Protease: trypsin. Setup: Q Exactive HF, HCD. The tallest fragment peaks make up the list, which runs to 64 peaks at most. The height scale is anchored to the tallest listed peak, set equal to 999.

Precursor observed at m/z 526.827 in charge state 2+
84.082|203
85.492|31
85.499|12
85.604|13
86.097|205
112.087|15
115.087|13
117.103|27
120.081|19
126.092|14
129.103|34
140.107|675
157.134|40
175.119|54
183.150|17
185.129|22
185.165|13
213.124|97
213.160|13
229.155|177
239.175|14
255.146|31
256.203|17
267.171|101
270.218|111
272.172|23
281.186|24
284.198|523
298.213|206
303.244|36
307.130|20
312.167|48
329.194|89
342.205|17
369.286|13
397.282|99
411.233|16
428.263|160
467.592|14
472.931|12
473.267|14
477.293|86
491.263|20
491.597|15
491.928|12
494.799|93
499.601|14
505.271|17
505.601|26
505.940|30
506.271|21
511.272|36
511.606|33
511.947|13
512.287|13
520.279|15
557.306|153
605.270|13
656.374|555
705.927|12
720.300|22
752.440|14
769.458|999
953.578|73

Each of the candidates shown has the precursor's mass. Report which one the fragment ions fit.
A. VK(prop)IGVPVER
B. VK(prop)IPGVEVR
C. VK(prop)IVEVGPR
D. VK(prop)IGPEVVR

C
The number of matched b and y ions is 7 for A, 7 for B, 11 for C and 7 for D.

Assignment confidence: probable, 90%
Matched peaks: 175.119 y1+ +R, 272.172 y2+ +P, 329.194 y3+ +G, 428.263 y4+ +V, 557.306 y5+ +E, 656.374 y6+ +V, 769.458 y7+ +I, 953.578 y8+ +K(prop), 477.293 y8++, 284.198 b2+ +VK(prop), 397.282 b3+ +I, 255.146 y2-NH3+, 312.167 y3-NH3+, 411.233 y4-NH3+, 267.171 b2-NH3+, 256.203 a2+, 369.286 a3+, 185.165 int(IV-CO), 213.160 int(IV), 270.218 int(K(prop)I-CO), 298.213 int(K(prop)I), 342.205 int(IVE), 86.097 L/I immonium, 112.087 R-NH3 immonium